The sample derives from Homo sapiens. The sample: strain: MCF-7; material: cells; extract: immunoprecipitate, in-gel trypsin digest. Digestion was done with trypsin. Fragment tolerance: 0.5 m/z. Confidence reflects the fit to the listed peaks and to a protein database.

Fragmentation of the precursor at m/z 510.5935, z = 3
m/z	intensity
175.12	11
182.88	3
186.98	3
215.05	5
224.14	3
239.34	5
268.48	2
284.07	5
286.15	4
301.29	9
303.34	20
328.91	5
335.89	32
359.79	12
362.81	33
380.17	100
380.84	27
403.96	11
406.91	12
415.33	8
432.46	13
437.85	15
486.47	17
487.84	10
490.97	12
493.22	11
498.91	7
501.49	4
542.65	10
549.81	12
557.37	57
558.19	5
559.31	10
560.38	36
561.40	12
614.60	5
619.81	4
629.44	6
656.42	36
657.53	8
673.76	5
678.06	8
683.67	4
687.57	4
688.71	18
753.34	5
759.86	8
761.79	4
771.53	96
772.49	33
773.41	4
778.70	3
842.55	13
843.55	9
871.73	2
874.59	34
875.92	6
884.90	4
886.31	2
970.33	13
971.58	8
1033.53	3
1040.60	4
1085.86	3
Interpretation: REEAAVDAQQQ[Deamidated]KR
Confidence: 90%
Next best: -
Monoisotopic mass: 1528.7594 Da | Share of listed intensity explained: 59% | From protein: Plectin (PLEC, Q15149) | Neutral mass: 1528.759 Da
Fragment ions: 380.17 -> y6 2+, 771.53 -> b7, 557.37 -> b5, 560.38 -> y4, 656.42 -> b6, 874.59 -> y7, 772.49 -> b7 isotope, 303.34 -> y2, 688.71 -> y5, 437.85 -> y7 2+, 842.55 -> b8, 432.46 -> y3, 561.40 -> y4 isotope, 175.12 -> y1, 415.33 -> b3, 657.53 -> b6 isotope, 328.91 -> b6 2+, 558.19 -> b5 isotope, 687.57 -> y12 2+, 286.15 -> b2